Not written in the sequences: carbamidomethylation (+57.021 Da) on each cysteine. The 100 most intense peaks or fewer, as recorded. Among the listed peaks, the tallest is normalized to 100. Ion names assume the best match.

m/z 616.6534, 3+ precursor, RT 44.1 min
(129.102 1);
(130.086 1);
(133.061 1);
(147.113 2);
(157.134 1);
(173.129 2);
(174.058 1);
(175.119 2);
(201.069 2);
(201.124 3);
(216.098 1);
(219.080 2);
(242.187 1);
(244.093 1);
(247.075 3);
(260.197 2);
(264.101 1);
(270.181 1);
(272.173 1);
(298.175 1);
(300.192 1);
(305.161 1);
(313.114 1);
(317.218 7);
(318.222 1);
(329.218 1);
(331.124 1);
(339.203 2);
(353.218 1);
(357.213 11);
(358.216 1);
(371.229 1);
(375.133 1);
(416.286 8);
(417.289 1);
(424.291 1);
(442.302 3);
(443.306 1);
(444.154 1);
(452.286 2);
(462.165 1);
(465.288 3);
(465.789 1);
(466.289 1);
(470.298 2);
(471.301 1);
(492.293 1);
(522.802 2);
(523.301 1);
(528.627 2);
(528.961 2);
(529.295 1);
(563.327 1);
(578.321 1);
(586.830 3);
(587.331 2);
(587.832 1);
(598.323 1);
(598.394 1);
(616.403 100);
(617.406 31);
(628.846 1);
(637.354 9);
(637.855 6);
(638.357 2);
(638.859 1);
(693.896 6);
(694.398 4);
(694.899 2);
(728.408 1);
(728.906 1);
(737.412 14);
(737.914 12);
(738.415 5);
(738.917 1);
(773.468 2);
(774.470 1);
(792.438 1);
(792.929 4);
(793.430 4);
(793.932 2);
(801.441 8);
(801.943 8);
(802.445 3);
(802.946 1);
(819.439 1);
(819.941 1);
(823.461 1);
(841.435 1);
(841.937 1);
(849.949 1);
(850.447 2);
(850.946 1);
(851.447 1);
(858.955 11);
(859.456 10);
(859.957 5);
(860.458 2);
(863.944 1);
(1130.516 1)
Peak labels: 175.12 y1, 492.29 y4, 563.33 y5, 773.47 y7, 465.29 y8++, 522.80 y9++, 586.83 y10++, 637.35 y11++, 693.90 y12++, 737.41 y13++, 801.44 y14++, 858.96 y15++, 247.08 b2, 375.13 b3, 462.17 b4, 305.16 y2-NH3, 578.32 y10-NH3++, 628.85 y11-NH3++, 728.41 y13-H2O++, 792.44 y14-H2O++, 792.93 y14-NH3++, 849.95 y15-H2O++, 850.45 y15-NH3++, 444.15 b4-H2O, 219.08 a2, 173.13 internal SL-CO, 201.12 internal SL, 216.10 internal QS, 244.09 internal DQ, 313.11 internal DQS-H2O, 331.12 internal DQS, 353.22 internal PLAA, 452.29 internal PLAAV, 465.79 y8++ iso1, 466.29 y8++ iso2, 523.30 y9++ iso1, 587.33 y10++ iso1, 587.83 y10++ iso2, 637.86 y11++ iso1, 638.36 y11++ iso2, 638.86 y11++ iso3, 694.40 y12++ iso1, 694.90 y12++ iso2, 728.91 y13-H2O++ iso1, 737.91 y13++ iso1, 738.42 y13++ iso2, 738.92 y13++ iso3, 774.47 y7 iso1, 793.43 y14-NH3++ iso1, 793.93 y14-NH3++ iso2, 801.94 y14++ iso1, 802.45 y14++ iso2, 802.95 y14++ iso3, 850.95 y15-NH3++ iso1, 851.45 y15-NH3++ iso2, 859.46 y15++ iso1, 859.96 y15++ iso2, 860.46 y15++ iso3
Peptide: MDQSLTQDRPLAAVFR
Confidence: 99%
Also possible: none
Theoretical neutral mass: 1846.9360 Da
Bond coverage: 12 of 15
Protein match: Global nitrogen regulator (ntcA, P33779)
Residues: 1-16
Order taken from the database: P10-L11, A13-F15

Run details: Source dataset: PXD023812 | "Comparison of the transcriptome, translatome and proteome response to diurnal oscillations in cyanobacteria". Organism of origin: Synechocystis sp. PCC 6803 substr. GT-I. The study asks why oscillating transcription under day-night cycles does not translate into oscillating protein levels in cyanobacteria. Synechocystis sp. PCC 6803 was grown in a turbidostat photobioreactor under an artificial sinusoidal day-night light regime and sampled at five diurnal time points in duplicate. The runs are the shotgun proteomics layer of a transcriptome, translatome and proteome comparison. Sample details: strain: PCC 6803 substrain GT-I; material: cells; medium: BG-11; setting: turbidostat photobioreactor, artificial day-night light regime, 7% CO2. Digestion of the proteins employed trypsin. Run on Q Exactive HF, fragmented with HCD.